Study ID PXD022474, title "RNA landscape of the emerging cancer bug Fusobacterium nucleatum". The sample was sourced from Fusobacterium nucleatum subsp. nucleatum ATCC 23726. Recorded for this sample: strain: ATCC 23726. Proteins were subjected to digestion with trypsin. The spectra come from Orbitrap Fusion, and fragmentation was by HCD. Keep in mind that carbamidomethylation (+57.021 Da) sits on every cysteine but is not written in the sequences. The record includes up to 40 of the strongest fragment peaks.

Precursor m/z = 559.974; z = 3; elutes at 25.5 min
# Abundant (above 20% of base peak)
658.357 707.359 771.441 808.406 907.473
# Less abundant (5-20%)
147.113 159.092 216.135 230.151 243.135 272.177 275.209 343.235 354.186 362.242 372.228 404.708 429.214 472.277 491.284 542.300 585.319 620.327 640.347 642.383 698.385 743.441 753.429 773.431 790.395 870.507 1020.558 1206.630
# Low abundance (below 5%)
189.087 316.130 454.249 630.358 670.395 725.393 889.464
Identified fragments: 147.113 y1; 275.209 y2; 362.242 y3; 491.284 y4; 620.327 y5; 707.359 y6; 354.186 y6²⁺; 808.406 y7; 404.708 y7²⁺; 907.473 y8; 1020.558 y9; 1206.630 y10; 230.151 b2; 343.235 b3; 472.277 b4; 658.357 b5; 771.441 b6; 870.507 b7; 790.395 y7-H2O; 889.464 y8-H2O; 640.347 b5-H2O; 753.429 b6-H2O; 585.319 b10-H2O²⁺; 630.358 a5; 189.087 internal TS; 216.135 internal SK; 243.135 internal IE; 316.130 internal EW; 429.214 internal IEW; 542.300 internal IEWL; 159.092 imm W
Candidate: TKIEWLVTSEESKK
Match confidence: near certain, 99%
Modifications: none
Theoretical neutral mass: 1676.8985 Da
Explained intensity: 90%
Bonds covered: 12 of 13
From protein: Uncharacterized protein (HMPREF0397_0003, D5R9W8)
Observed mass: 1676.900 Da
Residues the ladder does not order: T1-K2